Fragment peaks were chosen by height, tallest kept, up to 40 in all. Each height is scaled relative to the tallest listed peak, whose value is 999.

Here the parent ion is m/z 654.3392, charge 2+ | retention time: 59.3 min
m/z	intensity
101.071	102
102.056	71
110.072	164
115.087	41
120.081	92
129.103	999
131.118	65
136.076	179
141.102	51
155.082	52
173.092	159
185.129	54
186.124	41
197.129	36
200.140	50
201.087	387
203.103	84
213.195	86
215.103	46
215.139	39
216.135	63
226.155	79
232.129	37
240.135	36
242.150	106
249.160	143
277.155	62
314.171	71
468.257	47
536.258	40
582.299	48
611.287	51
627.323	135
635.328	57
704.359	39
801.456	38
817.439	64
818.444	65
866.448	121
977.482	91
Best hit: AEIQGNINHVNV [very strong]
Elemental formula: C55H90N18O19; Calculated mass: 1306.6630 Da; Precursor mass error: +0.7 ppm; Matched intensity: 32%; Bond coverage: 7 of 11; Order taken from the database: A1-E2, G5-I7, N11-V12
Interpreted peaks:
101.071 → imm. Q
102.056 → imm. E
110.072 → imm. H
173.092 → a2
201.087 → b2
215.103 → y2-NH3
232.129 → y2
314.171 → b3
468.257 → y4
582.299 → y5
866.448 → y8
977.482 → b9

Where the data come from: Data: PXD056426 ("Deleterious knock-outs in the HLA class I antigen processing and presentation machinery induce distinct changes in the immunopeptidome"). The sample derives from Homo sapiens. The sample: strain: HAP1; material: cultured cells; extract: HLA class I immunopeptides (W6/32 immunoprecipitation). No protease was used to prepare these peptides. Setup: Q Exactive HF, HCD.